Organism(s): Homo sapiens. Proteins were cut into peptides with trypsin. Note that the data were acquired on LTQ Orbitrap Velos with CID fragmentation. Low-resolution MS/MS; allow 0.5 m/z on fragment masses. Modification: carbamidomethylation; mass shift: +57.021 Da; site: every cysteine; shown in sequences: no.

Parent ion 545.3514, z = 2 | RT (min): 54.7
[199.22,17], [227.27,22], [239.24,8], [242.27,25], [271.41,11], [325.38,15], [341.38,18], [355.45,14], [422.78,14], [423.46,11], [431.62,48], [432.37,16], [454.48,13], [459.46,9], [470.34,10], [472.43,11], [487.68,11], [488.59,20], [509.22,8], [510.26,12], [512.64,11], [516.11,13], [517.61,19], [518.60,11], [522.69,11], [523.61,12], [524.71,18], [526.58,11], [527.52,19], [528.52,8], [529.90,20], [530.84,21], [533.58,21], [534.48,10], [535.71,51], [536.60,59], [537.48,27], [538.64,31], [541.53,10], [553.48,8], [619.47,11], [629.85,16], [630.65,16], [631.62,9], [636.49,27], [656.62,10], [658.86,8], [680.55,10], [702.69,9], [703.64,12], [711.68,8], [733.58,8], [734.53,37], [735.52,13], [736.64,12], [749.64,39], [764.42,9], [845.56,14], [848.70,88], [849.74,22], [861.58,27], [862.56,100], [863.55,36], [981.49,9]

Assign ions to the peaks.
b2 242.27, b3 341.38, b4 454.48, precursor-H2O^2 536.60, y5 537.48, b5 553.48, y6-NH3 619.47, y6 636.49, y7 749.64, y8 848.70, y8 iso1 849.74

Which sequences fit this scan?
LQVLVGDVLK(+6.02) (98%)

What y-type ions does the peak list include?
y5, y6, y7 and y8.

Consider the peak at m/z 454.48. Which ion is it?
The peak at m/z 454.48 is the ion b4, which here means the first 4 residues (LQVL), charge 1+.

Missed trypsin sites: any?
No.